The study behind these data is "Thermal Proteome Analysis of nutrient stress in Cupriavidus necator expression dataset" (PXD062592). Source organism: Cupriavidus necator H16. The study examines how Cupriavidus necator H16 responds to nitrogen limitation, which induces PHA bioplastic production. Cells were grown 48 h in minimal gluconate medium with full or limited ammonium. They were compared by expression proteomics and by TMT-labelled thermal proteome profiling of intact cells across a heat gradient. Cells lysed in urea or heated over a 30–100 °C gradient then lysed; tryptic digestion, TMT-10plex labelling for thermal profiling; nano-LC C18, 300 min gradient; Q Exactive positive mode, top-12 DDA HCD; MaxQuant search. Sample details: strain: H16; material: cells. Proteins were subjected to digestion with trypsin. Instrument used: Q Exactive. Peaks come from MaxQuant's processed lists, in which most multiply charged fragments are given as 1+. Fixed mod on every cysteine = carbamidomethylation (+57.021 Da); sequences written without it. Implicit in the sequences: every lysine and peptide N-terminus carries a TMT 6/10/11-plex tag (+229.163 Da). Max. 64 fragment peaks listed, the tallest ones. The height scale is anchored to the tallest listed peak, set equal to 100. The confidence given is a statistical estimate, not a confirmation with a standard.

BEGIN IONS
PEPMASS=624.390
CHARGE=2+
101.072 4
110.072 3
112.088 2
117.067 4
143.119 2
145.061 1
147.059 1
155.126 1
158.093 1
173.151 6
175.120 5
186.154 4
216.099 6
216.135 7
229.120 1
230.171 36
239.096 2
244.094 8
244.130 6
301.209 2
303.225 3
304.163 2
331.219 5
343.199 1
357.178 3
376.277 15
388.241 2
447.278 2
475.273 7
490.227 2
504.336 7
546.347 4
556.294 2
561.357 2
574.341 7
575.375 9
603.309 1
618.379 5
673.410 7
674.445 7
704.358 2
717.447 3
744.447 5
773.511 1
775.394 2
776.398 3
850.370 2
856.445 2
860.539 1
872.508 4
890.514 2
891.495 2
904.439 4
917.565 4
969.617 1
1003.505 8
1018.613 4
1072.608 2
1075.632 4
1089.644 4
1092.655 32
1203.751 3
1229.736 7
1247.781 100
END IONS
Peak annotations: 1247.78 = precursor; 230.17 = cleaved tag; 376.28 = y1; 575.38 = y3; 673.41 = b5; 574.34 = b4; 504.34 = y2; 475.27 = b3; 674.45 = y4; 244.13 = internal-GSV; 744.45 = b6; 331.22 = b1; 101.07 = immonium Q; 917.57 = y7; 546.35 = a4; 872.51 = b7; 303.23 = a1; 388.24 = b2; 447.28 = a3; 773.51 = y5; 343.20 = internal-GSVV; 860.54 = y6
Interpretation: TGSVVAQK, almost certain
Elemental formula: C49[13C]8H100N12[15N]2O16; Calculated monoisotopic mass: 1246.7651 Da; Intensity explained: 60%; Cleavages seen: 7 of 7; From protein: ABC-type transporter, periplasmic component: HAAT family (H16_A3630, Q0K5N4); Position in protein: 89-96; Species: Cupriavidus necator; Residues whose order the peaks leave open: none